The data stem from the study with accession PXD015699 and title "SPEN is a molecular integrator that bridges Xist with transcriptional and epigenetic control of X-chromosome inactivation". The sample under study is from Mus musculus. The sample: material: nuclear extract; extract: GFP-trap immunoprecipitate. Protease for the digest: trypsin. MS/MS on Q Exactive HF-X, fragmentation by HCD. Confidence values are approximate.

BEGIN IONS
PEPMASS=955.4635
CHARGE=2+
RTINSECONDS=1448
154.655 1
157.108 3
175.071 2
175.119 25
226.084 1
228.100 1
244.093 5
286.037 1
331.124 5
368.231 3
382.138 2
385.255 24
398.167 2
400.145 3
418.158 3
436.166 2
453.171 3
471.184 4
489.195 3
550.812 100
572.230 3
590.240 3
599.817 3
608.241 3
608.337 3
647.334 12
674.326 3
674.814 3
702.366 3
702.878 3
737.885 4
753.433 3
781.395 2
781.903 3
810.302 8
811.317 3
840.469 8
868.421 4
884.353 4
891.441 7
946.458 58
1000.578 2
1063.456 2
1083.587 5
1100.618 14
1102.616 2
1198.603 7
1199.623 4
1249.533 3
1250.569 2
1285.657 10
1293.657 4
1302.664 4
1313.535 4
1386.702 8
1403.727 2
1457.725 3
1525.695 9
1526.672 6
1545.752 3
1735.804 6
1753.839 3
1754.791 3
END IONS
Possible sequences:
1. SSSSSATSDTAASTQRPLR - 0.99
Mass error: -0.7 ppm | Backbone bonds with an ion: 9 of 18 | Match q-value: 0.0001 | Protein: RNA-binding protein 15 (Rbm15, Q0VBL3) | Protein positions: 872-890 | Taxon: Mus musculus | Observed mass: 1908.912 Da
Interpreted peaks: 550.812 y10(2+), 946.458 p-H2O(2+), 175.119 y1, 385.255 y3, 1100.618 y10, 1285.657 y12-NH3, 1525.695 b16, 1386.702 y13-NH3, 840.469 y7-NH3, 810.302 b9, 1198.603 y11-NH3, 1735.804 b18, 1083.587 y10-NH3, 331.124 b4-H2O, 244.093 b3-H2O, 737.885 y14(2+), 868.421 b18(2+), 1302.664 y12, 157.108 y1-H2O, 368.231 y3-NH3, 1457.725 y14-NH3, 489.195 b6-H2O, 781.903 y15(2+) isotope, 608.241 b7, 753.433 y6-NH3, 590.240 b7-H2O, 418.158 b5-H2O, 608.337 y11(2+), 702.366 y13(2+), 599.817 y11-NH3(2+), 1403.727 y13, 781.395 y15(2+), 175.071 b2, 436.166 b5